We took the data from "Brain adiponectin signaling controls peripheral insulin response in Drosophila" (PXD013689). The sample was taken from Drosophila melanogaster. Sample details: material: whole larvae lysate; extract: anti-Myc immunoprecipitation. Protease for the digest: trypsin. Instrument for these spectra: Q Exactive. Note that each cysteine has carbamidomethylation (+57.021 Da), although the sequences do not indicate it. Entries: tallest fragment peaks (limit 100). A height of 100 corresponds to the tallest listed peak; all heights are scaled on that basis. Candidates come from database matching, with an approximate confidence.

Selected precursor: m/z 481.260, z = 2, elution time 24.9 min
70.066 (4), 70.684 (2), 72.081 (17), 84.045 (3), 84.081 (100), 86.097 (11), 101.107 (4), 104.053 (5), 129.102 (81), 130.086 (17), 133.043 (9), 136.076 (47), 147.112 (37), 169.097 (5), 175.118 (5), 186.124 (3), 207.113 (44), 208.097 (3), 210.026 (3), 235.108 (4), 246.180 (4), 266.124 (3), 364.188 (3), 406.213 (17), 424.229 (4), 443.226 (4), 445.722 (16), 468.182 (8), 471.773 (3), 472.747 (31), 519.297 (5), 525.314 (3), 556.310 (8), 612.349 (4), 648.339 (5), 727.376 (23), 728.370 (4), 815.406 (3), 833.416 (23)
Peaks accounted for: 147.11: y1 | 246.18: y2 | 406.21: y3 | 519.30: y4 | 648.34: y5 | 833.42: y7 | 186.12: b2 | 443.23: b4 | 556.31: b5 | 815.41: b7 | 129.10: y1-H2O | 130.09: y1-NH3 | 169.10: b2-NH3 | 101.11: a1 | 472.75: prec-NH3²⁺ | 72.08: Imm-V | 84.05: Imm-E-H2O | 84.08: Imm-K-NH3 | 86.10: Imm-L/I | 133.04: Imm-C(cam)
Hits:
  KGQEICVK (99%)
Monoisotopic mass: 960.5063 Da
Matched intensity: 67%
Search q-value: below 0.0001
Measured neutral mass: 960.505 Da
Residues the ladder does not order: none